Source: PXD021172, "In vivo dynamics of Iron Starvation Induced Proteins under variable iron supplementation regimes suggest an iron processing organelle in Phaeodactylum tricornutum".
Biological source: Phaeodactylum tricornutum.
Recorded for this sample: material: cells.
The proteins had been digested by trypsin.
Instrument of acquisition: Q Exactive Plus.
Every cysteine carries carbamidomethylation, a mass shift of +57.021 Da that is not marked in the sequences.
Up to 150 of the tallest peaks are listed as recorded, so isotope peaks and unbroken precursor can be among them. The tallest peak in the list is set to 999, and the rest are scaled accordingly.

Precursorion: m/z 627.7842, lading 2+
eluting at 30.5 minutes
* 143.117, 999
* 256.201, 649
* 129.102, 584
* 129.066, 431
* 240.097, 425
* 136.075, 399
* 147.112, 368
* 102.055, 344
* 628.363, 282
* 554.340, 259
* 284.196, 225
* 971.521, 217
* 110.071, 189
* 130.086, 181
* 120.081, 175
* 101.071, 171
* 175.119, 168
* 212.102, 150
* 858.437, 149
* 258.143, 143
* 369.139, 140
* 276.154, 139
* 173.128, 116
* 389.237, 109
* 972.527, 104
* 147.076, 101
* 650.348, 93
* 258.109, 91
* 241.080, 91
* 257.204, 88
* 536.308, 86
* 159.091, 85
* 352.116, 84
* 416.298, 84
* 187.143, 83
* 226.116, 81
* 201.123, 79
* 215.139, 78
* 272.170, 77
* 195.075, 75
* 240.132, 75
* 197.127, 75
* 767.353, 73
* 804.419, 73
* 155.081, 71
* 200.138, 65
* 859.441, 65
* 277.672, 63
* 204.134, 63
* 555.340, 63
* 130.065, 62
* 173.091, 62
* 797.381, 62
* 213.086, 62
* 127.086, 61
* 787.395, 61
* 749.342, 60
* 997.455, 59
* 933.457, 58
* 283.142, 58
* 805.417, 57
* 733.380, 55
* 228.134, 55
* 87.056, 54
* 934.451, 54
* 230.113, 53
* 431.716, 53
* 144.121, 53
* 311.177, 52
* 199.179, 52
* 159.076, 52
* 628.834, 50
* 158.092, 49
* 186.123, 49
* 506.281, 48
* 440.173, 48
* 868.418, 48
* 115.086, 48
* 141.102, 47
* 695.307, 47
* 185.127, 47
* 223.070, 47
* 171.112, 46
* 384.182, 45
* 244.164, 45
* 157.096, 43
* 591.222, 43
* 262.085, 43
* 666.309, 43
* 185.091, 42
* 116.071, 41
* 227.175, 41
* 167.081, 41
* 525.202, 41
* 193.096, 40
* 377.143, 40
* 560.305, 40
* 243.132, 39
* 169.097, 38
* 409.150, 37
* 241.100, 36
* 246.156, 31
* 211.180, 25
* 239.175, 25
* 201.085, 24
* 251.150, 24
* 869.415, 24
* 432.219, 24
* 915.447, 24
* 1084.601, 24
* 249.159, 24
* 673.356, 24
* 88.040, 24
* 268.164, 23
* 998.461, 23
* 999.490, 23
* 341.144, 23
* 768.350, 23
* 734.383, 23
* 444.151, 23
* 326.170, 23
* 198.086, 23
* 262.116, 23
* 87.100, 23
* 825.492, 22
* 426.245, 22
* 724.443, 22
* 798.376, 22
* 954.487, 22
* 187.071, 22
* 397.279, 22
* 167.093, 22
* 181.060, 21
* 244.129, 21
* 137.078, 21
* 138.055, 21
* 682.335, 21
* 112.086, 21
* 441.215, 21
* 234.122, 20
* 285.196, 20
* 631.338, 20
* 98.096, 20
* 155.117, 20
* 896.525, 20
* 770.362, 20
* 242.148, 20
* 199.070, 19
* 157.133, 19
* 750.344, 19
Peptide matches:
  EQEAM[Oxidation]NFLEK | 0.90
Error: -4.7 ppm; Intensity explained: 30%; Cleavages seen: 8 of 9; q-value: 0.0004; Order taken from the database: E1-Q2
Interpreted peaks:
- 147.112: y1 +K
- 276.154: y2 +E
- 389.237: y3 +L
- 536.308: y4 +F
- 650.348: y5 +N
- 797.381: y6 +M[Oxidation]
- 868.418: y7 +A
- 997.455: y8 +E
- 258.109: b2 +EQ
- 129.102: y1-H2O
- 130.086: y1-NH3
- 258.143: y2-H2O
- 733.380: y6-CH4SO
- 804.419: y7-CH4SO
- 933.457: y8-CH4SO
- 240.097: b2-H2O
- 241.080: b2-NH3
- 369.139: b3-H2O
- 440.173: b4-H2O
- 102.055: a1
- 230.113: a2
- 409.150: internal M[Oxidation]NF
- 87.056: imm N
- 101.071: imm Q
- 120.081: imm F
- 241.100: b2-H2O iso1
- 734.383: y6-CH4SO iso1
- 805.417: y7-CH4SO iso1
- 869.415: y7 iso1
- 998.461: y8 iso1